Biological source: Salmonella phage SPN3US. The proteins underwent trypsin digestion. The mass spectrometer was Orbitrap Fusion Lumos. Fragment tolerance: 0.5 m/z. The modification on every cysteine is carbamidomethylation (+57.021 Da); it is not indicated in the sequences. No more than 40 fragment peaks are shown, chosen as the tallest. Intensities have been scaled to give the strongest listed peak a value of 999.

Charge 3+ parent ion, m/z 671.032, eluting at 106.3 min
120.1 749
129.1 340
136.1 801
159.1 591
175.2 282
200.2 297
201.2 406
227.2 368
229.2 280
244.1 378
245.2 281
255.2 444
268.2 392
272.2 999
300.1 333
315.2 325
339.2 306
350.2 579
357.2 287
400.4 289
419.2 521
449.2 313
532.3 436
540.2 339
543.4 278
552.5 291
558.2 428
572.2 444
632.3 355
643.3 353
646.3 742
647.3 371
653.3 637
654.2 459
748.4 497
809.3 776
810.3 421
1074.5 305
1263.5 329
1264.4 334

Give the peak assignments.
120.1 is immonium F | 136.1 is immonium Y | 159.1 is immonium W | 175.2 is y1 | 200.2 is b3^2+ | 272.2 is y2 | 300.1 is b2 | 419.2 is y3 | 532.3 is y4 | 543.4 is b9-18^2+ | 552.5 is b9^2+ | 632.3 is y10^2+ | 646.3 is y5 | 647.3 is y5 iso1 | 748.4 is b6 | 809.3 is y6 | 810.3 is y6 iso1 | 1263.5 is y10

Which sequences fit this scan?
#1 WLVLHVPEEVYNLFPR, probability 0.99